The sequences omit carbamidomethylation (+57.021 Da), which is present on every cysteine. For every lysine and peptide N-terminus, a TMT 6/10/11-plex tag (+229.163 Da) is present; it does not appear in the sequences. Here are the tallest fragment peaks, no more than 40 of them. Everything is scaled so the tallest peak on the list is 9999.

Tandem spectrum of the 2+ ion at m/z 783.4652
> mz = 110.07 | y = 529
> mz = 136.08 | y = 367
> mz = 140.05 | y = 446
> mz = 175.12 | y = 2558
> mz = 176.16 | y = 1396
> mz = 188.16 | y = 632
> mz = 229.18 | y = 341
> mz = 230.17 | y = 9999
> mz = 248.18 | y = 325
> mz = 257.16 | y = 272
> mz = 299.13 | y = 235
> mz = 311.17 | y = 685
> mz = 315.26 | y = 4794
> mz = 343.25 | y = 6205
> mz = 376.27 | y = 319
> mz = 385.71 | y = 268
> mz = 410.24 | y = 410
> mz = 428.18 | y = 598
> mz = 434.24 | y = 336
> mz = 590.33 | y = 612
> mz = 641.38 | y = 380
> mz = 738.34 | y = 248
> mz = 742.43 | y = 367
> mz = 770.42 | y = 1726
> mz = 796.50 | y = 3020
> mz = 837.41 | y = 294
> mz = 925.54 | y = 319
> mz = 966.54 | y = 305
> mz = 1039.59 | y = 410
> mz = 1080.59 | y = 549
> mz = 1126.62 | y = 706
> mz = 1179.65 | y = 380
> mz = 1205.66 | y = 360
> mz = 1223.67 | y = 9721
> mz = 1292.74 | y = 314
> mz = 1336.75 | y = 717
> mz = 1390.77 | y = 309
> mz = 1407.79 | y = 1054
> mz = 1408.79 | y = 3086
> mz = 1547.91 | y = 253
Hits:
1. LPSNEPVNVLVR (99%)
Chemical formula: C67[13C]4H121N18[15N]O20
Calculated mass: 1564.9140 Da
Mass error: +1.2 ppm
Cleavages seen: 10 of 11
Protein match: C2 domain-containing protein (NEMVEDRAFT_v1g86315, A7RLZ1)
Residues: 1474-1485
Peaks accounted for: 175.12 is y1; 796.50 is y7; 925.54 is y8; 1039.59 is y9; 1126.62 is y10; 1223.67 is y11; 343.25 is b1; 641.38 is b4; 770.42 is b5; 966.54 is b7; 1080.59 is b8; 1179.65 is b9; 1292.74 is b10; 257.16 is y2-NH3; 1205.66 is y11-H2O; 315.26 is a1; 742.43 is a5; 299.13 is int. PSN; 311.17 is int. PVN; 410.24 is int. PVNV; 428.18 is int. PSNE; 230.17 is intact tag

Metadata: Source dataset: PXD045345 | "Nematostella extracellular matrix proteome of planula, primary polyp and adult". Source organism: Nematostella vectensis. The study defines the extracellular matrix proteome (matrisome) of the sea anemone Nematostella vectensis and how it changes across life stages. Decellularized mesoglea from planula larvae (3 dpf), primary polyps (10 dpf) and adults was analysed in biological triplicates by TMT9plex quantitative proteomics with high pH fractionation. Sample details: material: decellularized mesoglea (extracellular matrix). Proteins were cut into peptides with trypsin. For these measurements the instrument was Q Exactive.